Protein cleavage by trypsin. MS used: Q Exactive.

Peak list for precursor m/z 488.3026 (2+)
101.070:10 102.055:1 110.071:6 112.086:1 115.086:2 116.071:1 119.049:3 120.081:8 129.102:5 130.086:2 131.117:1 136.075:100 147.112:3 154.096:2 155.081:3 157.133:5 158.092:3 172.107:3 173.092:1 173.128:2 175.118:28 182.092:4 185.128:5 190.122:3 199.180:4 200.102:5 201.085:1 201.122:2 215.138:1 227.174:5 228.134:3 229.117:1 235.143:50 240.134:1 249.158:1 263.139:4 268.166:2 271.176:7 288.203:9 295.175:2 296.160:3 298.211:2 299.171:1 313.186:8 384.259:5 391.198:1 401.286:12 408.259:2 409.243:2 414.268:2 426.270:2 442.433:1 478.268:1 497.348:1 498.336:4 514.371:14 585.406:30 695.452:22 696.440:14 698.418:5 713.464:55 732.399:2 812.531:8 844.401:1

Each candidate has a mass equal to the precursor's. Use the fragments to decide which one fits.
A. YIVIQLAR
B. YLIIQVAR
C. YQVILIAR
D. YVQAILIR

Candidate D: YVQAILIR. b and y ions with a match: 2 for A, 2 for B, 4 for C and 9 for D.

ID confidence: confident
Fragment assignments: Imm-Q 101.070; Imm-R-NH3 112.086; Imm-Y 136.075; internal AI-CO 157.133; y1-NH3 158.092; internal QA-CO 172.107; y1 175.118; internal AI 185.128; internal IL-CO 199.180; internal QA 200.102; internal IL 227.174; internal VQ 228.134; a2 235.143; b2 263.139; y2-NH3 271.176; y2 288.203; internal AIL 298.211; internal VQA 299.171; internal QAI 313.186; y3-NH3 384.259; b3 391.198; y3 401.286; internal QAIL 426.270; y4 514.371; y5 585.406; y6-NH3 696.440; y6 713.464; y7 812.531